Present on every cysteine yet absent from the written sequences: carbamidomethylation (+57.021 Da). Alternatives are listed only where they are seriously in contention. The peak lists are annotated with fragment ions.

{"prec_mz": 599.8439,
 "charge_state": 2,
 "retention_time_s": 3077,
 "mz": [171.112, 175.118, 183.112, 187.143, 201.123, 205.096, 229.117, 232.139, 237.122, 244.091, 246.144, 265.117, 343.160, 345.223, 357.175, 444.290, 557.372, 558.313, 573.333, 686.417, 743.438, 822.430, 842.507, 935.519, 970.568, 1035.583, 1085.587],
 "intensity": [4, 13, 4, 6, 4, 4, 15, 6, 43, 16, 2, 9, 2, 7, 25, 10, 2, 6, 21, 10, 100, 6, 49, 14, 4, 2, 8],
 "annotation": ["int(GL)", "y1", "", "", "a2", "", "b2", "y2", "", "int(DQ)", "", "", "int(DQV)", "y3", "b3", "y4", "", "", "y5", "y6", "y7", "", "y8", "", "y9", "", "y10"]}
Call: LDQVGLEVLGR
Est. probability: 99%
Elemental formula: C52H91N15O17
Monoisotopic mass: 1197.6717 Da
Error: +1.3 ppm
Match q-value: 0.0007
Order not shown by the fragments: none

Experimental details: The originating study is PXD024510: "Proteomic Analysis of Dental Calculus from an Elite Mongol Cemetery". Sample details: organism: Homo sapiens; material: dental calculus (archaeological); extract: SP3 protein extraction, trypsin digest. The proteins underwent trypsin digestion. Spectrometer: Q Exactive.